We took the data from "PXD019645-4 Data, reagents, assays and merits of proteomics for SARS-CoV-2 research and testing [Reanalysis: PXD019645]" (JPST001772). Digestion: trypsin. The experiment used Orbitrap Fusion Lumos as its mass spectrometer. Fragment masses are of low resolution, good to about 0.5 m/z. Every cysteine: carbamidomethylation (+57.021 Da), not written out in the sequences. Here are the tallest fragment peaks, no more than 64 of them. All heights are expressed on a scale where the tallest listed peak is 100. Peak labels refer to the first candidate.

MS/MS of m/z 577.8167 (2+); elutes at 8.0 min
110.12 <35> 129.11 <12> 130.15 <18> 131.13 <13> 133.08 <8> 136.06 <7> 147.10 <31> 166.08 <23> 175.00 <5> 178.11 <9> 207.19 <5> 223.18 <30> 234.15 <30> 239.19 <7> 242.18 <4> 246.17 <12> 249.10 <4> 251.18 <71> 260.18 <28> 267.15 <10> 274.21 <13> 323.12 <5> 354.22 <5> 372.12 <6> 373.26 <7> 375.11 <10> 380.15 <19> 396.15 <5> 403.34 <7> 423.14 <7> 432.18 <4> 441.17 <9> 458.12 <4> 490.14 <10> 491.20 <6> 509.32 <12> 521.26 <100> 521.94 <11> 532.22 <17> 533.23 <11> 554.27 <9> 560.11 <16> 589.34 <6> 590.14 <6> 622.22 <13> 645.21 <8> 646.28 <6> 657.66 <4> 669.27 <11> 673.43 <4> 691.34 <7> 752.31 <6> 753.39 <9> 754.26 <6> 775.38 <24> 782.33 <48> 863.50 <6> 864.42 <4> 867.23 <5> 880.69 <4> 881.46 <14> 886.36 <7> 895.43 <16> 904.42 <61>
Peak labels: 147.10 (y1 +K), 260.18 (y2 +L), 373.26 (y3 +I), 267.15 (y4 2+ +C), 775.38 (y6 +EL), 904.42 (y7 +E), 521.26 (y8 2+ +H), 251.18 (b2 +LH), 380.15 (b3 +E), 509.32 (b4 +E), 622.22 (b5 +L), 782.33 (b6 +C), 895.43 (b7 +I), 129.11 (y1-H2O), 130.15 (y1-NH3), 242.18 (y2-H2O), 234.15 (b2-NH3), 223.18 (a2), 110.12 (H immonium)
Possible identities:
1) LHEELCILK [0.99]
PTMs: only the fixed ones
Explained intensity: 61%
Cleavages seen: 8 of 8
Observed mass: 1153.619 Da